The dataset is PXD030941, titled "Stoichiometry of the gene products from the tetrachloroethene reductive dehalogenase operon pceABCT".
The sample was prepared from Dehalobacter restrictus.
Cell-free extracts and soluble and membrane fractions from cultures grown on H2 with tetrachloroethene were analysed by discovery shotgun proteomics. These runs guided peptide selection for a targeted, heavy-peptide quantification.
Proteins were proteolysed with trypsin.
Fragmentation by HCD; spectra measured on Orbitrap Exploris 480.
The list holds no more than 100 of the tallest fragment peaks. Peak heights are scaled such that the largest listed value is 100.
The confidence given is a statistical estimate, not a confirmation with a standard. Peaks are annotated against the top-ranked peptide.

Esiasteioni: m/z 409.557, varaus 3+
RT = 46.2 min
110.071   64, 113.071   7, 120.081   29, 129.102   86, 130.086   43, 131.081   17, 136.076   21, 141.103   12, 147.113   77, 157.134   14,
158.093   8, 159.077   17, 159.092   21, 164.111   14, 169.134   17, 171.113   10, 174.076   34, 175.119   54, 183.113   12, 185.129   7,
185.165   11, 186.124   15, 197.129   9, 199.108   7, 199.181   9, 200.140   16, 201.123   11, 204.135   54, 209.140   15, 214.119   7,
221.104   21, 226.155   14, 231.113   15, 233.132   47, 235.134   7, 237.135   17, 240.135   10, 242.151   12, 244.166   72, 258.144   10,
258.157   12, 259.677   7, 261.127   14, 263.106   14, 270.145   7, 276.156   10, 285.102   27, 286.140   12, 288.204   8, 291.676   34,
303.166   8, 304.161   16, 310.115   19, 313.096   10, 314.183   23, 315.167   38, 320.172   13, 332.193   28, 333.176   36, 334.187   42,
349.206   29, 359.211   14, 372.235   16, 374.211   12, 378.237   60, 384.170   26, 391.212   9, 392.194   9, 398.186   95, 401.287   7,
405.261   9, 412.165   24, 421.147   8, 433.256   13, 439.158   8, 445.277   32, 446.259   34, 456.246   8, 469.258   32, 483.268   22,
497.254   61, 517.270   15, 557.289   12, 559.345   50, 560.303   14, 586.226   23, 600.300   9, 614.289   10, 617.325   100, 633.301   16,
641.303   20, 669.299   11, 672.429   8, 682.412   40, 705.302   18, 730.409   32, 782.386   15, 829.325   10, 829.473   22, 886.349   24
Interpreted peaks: imm H (110.07), y1-18 (129.10), y1-17 (130.09), y1 (147.11), y2-18 (186.12), b2-64 (197.13), y2 (204.14), a2 (233.13), b2 (261.13), int. IGD (286.14), y3-18 (314.18), y3-17 (315.17), y3 (332.19), b6^2 (334.19), int. M[Oxidation]HV (384.17), b3 (398.19), b4-64 (433.26), y4 (445.28), a4 (469.26), b4 (497.25), y10^2 (557.29), y5 (560.30), y6-17 (600.30), y6 (617.33), y7 (730.41), b7 (782.39), y8 (829.47)
Rank 1: IM[Oxidation]HVIGDLQGK
Match confidence: almost certain, 99%
Backbone bonds with an ion: 10 of 10 | Protein match: Ribose-phosphate pyrophosphokinase (prs, A0A857DGK9) | Protein positions: 204-214